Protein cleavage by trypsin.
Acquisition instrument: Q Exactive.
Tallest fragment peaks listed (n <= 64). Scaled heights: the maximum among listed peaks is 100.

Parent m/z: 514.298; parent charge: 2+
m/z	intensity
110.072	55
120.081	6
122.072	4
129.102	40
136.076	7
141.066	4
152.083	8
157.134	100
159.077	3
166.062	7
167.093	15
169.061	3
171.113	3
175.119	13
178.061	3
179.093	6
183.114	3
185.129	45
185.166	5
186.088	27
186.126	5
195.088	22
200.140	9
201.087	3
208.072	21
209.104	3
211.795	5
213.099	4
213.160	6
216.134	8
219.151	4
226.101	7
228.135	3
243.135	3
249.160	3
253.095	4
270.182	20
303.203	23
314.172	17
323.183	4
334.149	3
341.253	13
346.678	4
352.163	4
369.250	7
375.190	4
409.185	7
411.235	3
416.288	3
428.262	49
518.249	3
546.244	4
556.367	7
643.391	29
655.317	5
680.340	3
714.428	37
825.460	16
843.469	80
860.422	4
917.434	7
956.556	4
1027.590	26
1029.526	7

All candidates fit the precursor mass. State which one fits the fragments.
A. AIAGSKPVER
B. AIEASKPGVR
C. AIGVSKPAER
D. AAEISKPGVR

B. Count the b and y ions that match: 4 for A, 8 for B, 4 for C and 5 for D.

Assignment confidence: 99%
Interpreted peaks: 141.066 internal-AS-H2O, 157.134 a2, 159.077 internal-AS, 175.119 y1, 185.129 b2, 201.087 internal-EA, 216.134 internal-SK, 243.135 internal-IE, 314.172 b3, 411.235 y4-NH3, 428.262 y4, 643.391 y6, 714.428 y7, 825.460 y8-H2O, 843.469 y8, 956.556 y9, 1027.590 prec